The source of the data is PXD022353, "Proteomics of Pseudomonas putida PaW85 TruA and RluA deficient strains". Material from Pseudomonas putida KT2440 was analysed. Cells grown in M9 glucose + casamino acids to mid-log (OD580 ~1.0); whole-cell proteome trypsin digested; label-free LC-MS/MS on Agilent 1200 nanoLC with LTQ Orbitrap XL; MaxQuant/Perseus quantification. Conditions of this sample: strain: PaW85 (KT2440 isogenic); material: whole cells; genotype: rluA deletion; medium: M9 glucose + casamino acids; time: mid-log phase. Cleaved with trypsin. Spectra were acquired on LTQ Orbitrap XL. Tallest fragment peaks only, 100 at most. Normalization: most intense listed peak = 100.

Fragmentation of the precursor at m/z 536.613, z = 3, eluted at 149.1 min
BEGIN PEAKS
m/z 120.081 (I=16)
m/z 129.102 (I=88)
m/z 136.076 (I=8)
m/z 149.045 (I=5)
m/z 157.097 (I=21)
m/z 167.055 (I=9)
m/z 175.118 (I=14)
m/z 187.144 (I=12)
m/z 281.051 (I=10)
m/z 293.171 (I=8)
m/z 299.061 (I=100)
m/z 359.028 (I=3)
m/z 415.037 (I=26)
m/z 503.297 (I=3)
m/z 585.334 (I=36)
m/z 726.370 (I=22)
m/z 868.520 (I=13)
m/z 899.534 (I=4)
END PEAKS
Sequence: GVAMDEHGLIPEALR (0.45); else GVAMDEHGIIPEALR (0.45)
Leucine and isoleucine cannot be told apart here.
Neutral mass: 1606.817 Da
Ions assigned for the leading candidate: a2+ (129.102), b2+ (157.097), y1+ (175.118), y5++ (293.171), y9++ (503.297), y5+ (585.334), y13++ (726.370), y8+ (868.520)